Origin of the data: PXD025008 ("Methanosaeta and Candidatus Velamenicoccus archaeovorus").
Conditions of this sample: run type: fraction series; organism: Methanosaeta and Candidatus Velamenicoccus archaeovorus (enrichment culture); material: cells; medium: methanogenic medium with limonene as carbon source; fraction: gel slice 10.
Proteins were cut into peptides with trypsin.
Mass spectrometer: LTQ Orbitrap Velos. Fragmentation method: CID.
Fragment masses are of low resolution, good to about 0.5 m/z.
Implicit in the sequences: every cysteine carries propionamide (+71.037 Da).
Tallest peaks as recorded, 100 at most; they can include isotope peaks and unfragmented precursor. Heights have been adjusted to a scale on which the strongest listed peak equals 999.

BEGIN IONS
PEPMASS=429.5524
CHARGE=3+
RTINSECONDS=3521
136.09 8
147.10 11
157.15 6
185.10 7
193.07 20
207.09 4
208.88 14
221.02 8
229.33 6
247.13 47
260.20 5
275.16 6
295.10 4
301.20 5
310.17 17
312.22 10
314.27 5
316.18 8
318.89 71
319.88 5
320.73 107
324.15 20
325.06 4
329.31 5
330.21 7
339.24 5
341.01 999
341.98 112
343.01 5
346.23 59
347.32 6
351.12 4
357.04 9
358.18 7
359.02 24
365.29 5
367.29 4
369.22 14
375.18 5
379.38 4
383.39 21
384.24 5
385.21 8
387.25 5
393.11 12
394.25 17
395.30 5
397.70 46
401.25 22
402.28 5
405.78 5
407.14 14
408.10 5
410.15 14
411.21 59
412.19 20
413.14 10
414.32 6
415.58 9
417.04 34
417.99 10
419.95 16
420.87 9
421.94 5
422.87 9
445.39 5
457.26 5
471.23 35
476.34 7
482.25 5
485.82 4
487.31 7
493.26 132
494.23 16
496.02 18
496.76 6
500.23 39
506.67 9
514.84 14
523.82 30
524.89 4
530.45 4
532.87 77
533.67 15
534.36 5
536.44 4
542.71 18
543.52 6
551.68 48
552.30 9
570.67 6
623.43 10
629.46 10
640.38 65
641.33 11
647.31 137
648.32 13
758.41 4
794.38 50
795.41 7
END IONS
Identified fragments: 346.23 (y3) | 493.26 (y4) | 247.13 (y4 2+) | 640.38 (y5) | 320.73 (y5 2+) | 551.68 (y9 2+) | 500.23 (b5) | 647.31 (b6) | 794.38 (b7) | 397.70 (b7 2+) | 471.23 (b8 2+) | 494.23 (y4 iso1) | 641.33 (y5 iso1) | 648.32 (b6 iso1) | 795.41 (b7 iso1)
Leading candidate: ALEEGFFFAQK
Probability: 99%
Formula: C62H87N13O17; Calculated mass: 1285.6343 Da; Intensity explained: 28%; Bonds covered: 5 of 10; Order taken from the database: A1-L2, E3-G5, A9-K11